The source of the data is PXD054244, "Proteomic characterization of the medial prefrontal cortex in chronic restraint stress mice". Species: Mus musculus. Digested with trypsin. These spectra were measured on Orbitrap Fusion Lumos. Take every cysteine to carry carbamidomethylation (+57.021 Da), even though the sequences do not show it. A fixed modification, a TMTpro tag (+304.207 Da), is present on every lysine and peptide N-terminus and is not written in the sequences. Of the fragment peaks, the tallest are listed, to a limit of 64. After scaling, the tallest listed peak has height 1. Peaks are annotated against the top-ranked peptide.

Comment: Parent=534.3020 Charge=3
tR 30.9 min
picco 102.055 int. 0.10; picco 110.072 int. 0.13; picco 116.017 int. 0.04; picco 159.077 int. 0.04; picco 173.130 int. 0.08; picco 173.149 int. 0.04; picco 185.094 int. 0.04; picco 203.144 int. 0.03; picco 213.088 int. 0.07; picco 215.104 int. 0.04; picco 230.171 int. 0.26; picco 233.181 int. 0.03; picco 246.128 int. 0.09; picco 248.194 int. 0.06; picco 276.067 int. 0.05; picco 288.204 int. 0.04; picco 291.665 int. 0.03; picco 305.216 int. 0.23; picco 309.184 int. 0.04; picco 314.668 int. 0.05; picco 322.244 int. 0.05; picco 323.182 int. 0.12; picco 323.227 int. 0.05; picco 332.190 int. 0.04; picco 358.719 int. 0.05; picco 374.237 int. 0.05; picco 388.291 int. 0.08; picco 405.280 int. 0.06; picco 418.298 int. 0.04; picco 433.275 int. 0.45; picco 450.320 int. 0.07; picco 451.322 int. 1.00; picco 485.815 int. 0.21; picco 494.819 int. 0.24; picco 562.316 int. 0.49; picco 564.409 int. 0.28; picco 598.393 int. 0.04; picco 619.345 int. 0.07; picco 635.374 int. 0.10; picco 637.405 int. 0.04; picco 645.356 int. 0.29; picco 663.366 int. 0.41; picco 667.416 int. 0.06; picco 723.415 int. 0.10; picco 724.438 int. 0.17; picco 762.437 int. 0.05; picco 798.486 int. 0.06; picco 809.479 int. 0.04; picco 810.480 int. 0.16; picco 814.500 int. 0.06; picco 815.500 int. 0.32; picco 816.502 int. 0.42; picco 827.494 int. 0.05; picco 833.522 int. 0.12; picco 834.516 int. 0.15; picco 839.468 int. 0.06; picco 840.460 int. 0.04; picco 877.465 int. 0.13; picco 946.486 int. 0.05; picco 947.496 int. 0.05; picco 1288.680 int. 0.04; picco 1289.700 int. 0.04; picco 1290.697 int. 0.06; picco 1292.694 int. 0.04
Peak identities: 451.322 (y1) | 564.409 (y2) | 724.438 (y3) | 839.468 (y4) | 433.275 (b1) | 562.316 (b2) | 663.366 (b3) | 762.437 (b4) | 877.465 (b5) | 645.356 (b3-H2O) | 405.280 (a1) | 635.374 (a3) | 215.104 (internal VD) | 276.067 (internal DC) | 102.055 (immonium E) | 305.216 (cleaved tag)
First choice: QETVDCLK
Confidence: firm, 99%
PTMs: only the fixed ones; Calculated monoisotopic mass: 1599.8787 Da; Backbone bonds with an ion: 7 of 7; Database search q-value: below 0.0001